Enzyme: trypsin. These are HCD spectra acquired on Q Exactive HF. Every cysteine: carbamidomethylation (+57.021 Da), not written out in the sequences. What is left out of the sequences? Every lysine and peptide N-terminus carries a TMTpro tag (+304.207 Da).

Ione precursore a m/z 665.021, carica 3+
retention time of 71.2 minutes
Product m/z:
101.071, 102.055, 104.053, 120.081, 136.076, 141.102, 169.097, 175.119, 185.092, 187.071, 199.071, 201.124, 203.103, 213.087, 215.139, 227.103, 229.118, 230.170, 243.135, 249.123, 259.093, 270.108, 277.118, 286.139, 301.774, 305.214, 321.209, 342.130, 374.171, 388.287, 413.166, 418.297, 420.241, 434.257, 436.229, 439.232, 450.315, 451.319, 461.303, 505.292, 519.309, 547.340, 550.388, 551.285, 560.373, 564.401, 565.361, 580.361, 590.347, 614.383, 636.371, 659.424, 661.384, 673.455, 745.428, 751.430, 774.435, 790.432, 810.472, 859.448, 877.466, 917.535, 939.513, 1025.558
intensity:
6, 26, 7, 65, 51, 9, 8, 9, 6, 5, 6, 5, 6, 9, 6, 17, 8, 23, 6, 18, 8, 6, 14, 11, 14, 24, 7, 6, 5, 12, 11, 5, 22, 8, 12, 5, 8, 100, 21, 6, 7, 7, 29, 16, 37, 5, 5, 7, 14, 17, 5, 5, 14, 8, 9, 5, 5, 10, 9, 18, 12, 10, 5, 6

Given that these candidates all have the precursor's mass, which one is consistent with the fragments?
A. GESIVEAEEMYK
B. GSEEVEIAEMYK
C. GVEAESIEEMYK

C
Ion matches (b and y): 3 for A, 3 for B and 8 for C.

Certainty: very strong, 99%
Peak assignments: 102.055 is imm(E); 104.053 is imm(M); 136.076 is imm(Y); 305.214 is tag ion; 451.319 is y1+; 461.303 is b2+; 590.347 is b3+; 614.383 is y2+; 661.384 is b4+; 745.428 is y3+; 790.432 is b5+; 859.448 is b6-H2O+; 877.466 is b6+